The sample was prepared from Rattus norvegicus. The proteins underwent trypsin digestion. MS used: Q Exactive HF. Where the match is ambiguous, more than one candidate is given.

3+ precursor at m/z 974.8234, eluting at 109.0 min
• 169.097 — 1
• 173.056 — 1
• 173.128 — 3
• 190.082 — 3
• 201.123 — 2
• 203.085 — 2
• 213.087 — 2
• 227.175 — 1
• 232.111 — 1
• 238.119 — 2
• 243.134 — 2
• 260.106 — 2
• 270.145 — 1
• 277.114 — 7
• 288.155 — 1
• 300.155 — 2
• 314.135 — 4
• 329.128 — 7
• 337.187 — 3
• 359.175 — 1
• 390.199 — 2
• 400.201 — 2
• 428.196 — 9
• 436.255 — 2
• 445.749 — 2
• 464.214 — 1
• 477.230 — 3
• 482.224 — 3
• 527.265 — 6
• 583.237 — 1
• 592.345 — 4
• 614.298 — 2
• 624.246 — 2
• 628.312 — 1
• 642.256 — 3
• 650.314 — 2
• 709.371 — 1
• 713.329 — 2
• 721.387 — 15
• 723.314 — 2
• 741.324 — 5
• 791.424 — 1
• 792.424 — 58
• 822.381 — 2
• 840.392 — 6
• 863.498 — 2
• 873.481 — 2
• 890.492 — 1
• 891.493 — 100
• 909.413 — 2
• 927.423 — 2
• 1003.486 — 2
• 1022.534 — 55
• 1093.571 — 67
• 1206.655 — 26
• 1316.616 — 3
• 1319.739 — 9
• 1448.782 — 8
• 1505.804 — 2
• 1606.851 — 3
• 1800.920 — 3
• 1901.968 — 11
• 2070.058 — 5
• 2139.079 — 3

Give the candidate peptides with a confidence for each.
(+304.21)-MGVEAVMALLEGTPDTPAC(+57.02)VVSLSGN
Reliability: 99%
Alternative assignments: none found

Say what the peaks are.
ion	m/z
int. PA	169.097
y2-NH3	173.056
int. SL-CO	173.128
y2	190.082
int. SL	201.123
int. MA	203.085
int. PD	213.087
int. LL	227.175
int. C(+57.02)V-CO	232.111
int. LE	243.134
int. C(+57.02)V	260.106
int. TPA	270.145
y3	277.114
int. SLS	288.155
int. VEA	300.155
int. TPD	314.135
int. PAC(+57.02)	329.128
int. C(+57.02)VV	359.175
y4	390.199
int. PAC(+57.02)V	428.196
b1	436.255
y5	477.230
int. PDTPA	482.224
int. PAC(+57.02)VV	527.265
b3	592.345
int. PAC(+57.02)VVS	614.298
int. PDTPAC(+57.02)	642.256
b4	721.387
b5	792.424
a6	863.498
b6-H2O	873.481
b6	891.493
y10	1003.486
b7	1022.534
b8	1093.571
b9	1206.655
y13	1316.616
b10	1319.739
b11	1448.782
b12	1505.804
b13	1606.851
b15-H2O	1800.920
b16-H2O	1901.968
b18-H2O	2070.058

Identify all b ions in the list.
b1, b3, b4, b5, b6, b7, b8, b9, b10, b11, b12 and b13.

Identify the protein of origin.
ATP-dependent 6-phosphofructokinase, muscle type (Pfkm, P47858), residues 316 to 341.